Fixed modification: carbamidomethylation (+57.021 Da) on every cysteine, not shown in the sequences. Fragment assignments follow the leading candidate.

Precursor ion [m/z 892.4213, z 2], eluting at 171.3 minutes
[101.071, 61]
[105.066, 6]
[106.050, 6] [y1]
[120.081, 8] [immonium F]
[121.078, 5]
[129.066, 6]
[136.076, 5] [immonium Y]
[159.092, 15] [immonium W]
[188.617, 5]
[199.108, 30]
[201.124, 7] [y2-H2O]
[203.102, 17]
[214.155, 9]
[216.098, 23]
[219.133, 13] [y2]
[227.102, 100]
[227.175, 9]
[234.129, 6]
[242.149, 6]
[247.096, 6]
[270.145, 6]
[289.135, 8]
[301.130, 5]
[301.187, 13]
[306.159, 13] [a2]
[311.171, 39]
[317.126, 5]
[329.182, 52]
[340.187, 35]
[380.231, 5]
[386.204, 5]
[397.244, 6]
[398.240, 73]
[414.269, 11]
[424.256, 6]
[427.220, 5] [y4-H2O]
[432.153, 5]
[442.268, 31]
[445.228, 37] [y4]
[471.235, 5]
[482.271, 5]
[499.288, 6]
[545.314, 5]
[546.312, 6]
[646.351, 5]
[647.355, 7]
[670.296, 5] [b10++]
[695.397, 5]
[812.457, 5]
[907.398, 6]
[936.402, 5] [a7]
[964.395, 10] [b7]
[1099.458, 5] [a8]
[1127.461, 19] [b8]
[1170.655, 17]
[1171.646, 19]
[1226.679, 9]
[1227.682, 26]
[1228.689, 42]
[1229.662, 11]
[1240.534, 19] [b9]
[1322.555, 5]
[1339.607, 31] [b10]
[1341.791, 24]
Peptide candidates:
1. WFDTNYHYIVPELS (very likely)
Modifications: none
Monoisotopic mass: 1782.8253 Da
Error: +1.5 ppm
Matched intensity: 20%
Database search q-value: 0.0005
Precursor neutral mass: 1782.828 Da
Peptide ends: one end was not made by the enzyme

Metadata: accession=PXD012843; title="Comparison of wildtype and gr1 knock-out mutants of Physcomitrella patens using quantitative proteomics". The material is from Physcomitrium patens. Sample conditions: material: protonema; treatment: low light; mixed genotypes: wild type background (plastid roGFP2 sensor line) and gr1 knockout. Proteins were cut into peptides with trypsin. Instrument: Q Exactive (fragmentation by HCD).